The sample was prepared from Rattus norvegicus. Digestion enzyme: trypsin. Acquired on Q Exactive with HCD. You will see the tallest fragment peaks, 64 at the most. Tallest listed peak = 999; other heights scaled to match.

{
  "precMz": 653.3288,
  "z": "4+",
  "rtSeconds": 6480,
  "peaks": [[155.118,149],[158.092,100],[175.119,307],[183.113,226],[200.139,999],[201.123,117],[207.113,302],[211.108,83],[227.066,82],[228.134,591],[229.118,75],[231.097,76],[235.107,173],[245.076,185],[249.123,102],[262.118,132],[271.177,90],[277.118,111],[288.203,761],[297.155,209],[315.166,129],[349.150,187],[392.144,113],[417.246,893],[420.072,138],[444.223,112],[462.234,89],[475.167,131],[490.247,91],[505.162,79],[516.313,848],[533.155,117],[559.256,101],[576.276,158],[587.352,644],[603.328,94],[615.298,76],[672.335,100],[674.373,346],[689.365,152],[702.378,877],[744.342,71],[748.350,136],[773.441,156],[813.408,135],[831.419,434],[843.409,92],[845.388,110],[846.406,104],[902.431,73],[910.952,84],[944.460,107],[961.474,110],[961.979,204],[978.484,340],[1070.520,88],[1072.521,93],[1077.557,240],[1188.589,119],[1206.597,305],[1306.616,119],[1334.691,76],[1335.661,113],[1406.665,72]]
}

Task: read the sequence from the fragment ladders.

Neutral precursor mass: 2609.286 Da, from m/z 653.3288 at charge 4+.

The y ions, taken from the C-terminus, build up from water plus a proton (19.018):
y1 175.119: +156.101 = R
y2 288.203: +113.084 = L/I
y3 417.246: +129.043 = E
y4 516.313: +99.067 = V
y5 587.352: +71.039 = A
y6 702.378: +115.026 = D
y7 831.419: +129.041 = E
y8 978.484: +147.065 = F
y9 1077.557: +99.073 = V
y10 1206.597: +129.040 = E
y11 1334.691: +128.094 = K
Remaining mass between the last y ion and MH+: 1275.60 = a gap of unknown composition

b ladder, starting at 1.007 for a proton, read from the N-terminus:
b2 228.134: +227.127 = a gap, perhaps A + R, or L/I + N, or Q + V
b3 315.166: +87.032 = S
b4 462.234: +147.068 = F
b5 576.276: +114.042 = N
b6 689.365: +113.089 = L/I

Across the two ladders, b 689.365 to the complement of y 1334.691: 587.24 = a gap of unknown composition

Reading, N- to C-terminus: (227.127 Da)SFNL(587.24 Da)KEVFEDAVELR (unresolved stretches are given as masses). L stands for leucine or isoleucine, which have the same mass.

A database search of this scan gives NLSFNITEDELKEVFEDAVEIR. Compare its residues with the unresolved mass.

The gap of 227.127 is NL, calculated 227.127.
The gap of 587.24 is TEDEL, calculated 587.244.
Calculated mass 2609.286 Da; observed 2609.286 Da.

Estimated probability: 99%
Peak assignments: 200.139: a2, 417.246: y3, 702.378: y6, 516.313: y4, 288.203: y2, 587.352: y5, 228.134: b2, 831.419: y7, 978.484: y8, 175.119: y1, 1206.597: y10, 207.113: internal SF-CO, 1077.557: y9, 183.113: internal LS-H2O, 297.155: b3-H2O, 961.979: y16^2 13C, 349.150: internal SFN, 245.076: internal ED, 235.107: internal SF, 576.276: b5, 689.365: b6, 813.408: y7-H2O, 262.118: internal FN, 475.167: internal TEDE, 315.166: b3, 1188.589: y10-H2O, 201.123: internal LS, 392.144: internal FED, 444.223: b4-H2O, 277.118: internal FE, 961.474: y16^2, 249.123: internal FE-CO, 559.256: b5-NH3, 672.335: b6-NH3, 158.092: y1-NH3, 271.177: y2-NH3, 462.234: b4, 910.952: y15^2, 211.108: b2-NH3, 227.066: internal ED-H2O, 231.097: internal TE, 1334.691: y11, 229.118: internal EV, 902.431: b8-NH3